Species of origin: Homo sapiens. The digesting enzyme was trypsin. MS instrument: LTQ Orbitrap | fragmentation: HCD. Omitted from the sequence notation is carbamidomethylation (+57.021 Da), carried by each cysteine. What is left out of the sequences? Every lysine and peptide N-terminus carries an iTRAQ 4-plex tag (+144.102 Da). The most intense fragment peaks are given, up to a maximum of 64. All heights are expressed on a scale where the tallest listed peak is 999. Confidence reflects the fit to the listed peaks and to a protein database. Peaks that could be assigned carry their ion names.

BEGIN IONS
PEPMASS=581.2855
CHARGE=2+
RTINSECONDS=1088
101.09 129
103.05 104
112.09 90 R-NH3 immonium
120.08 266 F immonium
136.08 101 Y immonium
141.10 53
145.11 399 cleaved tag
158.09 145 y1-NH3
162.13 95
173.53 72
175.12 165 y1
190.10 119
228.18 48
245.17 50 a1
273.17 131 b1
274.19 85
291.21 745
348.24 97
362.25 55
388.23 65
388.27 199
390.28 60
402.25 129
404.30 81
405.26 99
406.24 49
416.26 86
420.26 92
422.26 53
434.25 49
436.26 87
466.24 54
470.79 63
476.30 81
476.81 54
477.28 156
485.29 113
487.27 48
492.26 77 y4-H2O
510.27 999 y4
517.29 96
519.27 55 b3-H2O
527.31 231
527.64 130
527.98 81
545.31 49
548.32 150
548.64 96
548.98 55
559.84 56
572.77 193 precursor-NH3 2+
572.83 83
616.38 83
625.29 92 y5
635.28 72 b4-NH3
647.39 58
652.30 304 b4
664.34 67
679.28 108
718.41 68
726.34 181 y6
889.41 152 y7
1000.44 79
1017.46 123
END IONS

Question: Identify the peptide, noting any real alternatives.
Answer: QYTDSTFR (confident)